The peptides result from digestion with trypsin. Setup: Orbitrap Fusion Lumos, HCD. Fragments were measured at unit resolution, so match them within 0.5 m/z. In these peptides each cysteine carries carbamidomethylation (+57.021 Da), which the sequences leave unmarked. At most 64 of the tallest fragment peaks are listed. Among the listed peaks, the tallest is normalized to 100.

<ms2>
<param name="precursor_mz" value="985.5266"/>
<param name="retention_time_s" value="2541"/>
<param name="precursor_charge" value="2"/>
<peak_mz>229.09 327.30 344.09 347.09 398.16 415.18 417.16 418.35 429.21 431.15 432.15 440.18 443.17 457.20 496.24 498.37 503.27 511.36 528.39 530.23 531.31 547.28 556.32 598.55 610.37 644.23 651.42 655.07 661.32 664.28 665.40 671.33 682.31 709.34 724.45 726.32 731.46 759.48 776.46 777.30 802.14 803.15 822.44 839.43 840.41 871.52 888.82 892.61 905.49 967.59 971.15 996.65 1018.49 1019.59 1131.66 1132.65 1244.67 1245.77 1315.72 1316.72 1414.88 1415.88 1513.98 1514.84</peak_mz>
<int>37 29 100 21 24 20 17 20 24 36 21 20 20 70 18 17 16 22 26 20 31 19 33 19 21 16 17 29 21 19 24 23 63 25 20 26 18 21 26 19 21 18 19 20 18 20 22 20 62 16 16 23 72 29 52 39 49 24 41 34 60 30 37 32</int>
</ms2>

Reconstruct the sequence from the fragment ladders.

The precursor, m/z 985.5266 with charge state 2+, has neutral mass 1969.039 Da.

The y series goes from the C-terminus, and its starting value is water plus a proton (19.018):
y(n) 347.09: +328.07 = an unread stretch
y(n) 418.35: +71.26 = A
y(n) 547.28: +128.93 = E
y(n) 661.32: +114.04 = N
y(n) 776.46: +115.14 = D
y(n) 905.49: +129.03 = E
y(n) 1018.49: +113.00 = L/I
y(n) 1131.66: +113.17 = L/I
y(n) 1244.67: +113.01 = L/I
y(n) 1315.72: +71.05 = A
y(n) 1414.88: +99.16 = V
y(n) 1513.98: +99.10 = V
Subtracting the last y ion from MH+: 456.07 = an unread stretch

b fragments, read from the N-terminus, starting with one proton (1.007):
b2 229.09: +228.08 = a gap that may be D + L/I, or E + V, or M + P, or N + N (this step gives no order)
b3 344.09: +115.00 = D
b4 457.20: +113.11 = L/I
b5 556.32: +99.12 = V
b7 726.32: +170.00 = a gap that may be A + V, or G + L/I (this step gives no order)
b8 839.43: +113.11 = L/I

Together the steps give [228.08 Da]DLVVALLLEDNEA[328.07 Da], with each open stretch written as its mass. Any L could be I.

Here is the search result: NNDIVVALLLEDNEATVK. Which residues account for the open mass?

The gap of 228.08 is NN, calculated 228.086.
The gap of 328.07 is TVK, calculated 328.211.
Peptide mass: 1969.037 Da (calculated).

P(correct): 99%
Peak identities: b2 (229.09) | b3 (344.09) | y3 (347.09) | y4 (418.35) | a4 (429.21) | b4-NH3 (440.18) | b4 (457.20) | a5 (528.39) | y5-NH3 (530.23) | y5 (547.28) | b5 (556.32) | y6-NH3 (644.23) | y6 (661.32) | b7-NH3 (709.34) | b7 (726.32) | y7 (776.46) | b8-NH3 (822.44) | b8 (839.43) | y16²⁺ (871.52) | y8 (905.49) | y9 (1018.49) | y9 isotope (1019.59) | y10 (1131.66) | y10 isotope (1132.65) | y11 (1244.67) | y11 isotope (1245.77) | y12 (1315.72) | y12 isotope (1316.72) | y13 (1414.88) | y13 isotope (1415.88) | y14 (1513.98) | y14 isotope (1514.84)